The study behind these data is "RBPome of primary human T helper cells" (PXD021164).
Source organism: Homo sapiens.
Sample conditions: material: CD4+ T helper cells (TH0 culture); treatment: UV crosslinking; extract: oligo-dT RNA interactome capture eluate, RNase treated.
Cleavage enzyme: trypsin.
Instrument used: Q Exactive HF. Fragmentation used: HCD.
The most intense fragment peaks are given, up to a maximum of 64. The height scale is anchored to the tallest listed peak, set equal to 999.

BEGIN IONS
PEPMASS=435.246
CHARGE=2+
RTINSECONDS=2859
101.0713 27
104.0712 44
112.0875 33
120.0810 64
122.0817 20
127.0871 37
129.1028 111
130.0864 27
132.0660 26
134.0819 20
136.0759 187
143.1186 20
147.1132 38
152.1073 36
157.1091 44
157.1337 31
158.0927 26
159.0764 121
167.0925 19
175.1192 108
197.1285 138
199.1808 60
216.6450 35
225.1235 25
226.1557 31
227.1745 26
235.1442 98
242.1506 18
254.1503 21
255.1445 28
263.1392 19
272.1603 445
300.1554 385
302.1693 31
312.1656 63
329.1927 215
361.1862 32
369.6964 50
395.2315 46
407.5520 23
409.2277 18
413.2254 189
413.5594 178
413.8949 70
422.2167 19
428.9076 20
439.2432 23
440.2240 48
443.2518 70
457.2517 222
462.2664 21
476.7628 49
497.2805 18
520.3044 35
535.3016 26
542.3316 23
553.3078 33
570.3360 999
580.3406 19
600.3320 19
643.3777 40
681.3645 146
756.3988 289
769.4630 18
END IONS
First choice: LE(cam)LQGPR
Match confidence: 85%
Runners-up: n/a
Modifications: carbamidomethylation on E2; Molecular formula: C37H64N12O12; Theoretical neutral mass: 868.4767 Da; Bonds covered: 5 of 6; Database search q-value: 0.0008; Neutral mass: 868.477 Da
Assigned peaks: Imm-Q at 101.0713, Imm-R-NH3 at 112.0875, y1-H2O at 157.1091, y1-NH3 at 158.0927, y1 at 175.1192, int LQ at 242.1506, y2-NH3 at 255.1445, a2 at 272.1603, b2 at 300.1554, y3-NH3 at 312.1656, y3 at 329.1927, y6-H2O++ at 369.6964, b3-H2O at 395.2315, y4-H2O at 439.2432, y4-NH3 at 440.2240, y4 at 457.2517, y5-NH3 at 553.3078, y5 at 570.3360, y6 at 756.3988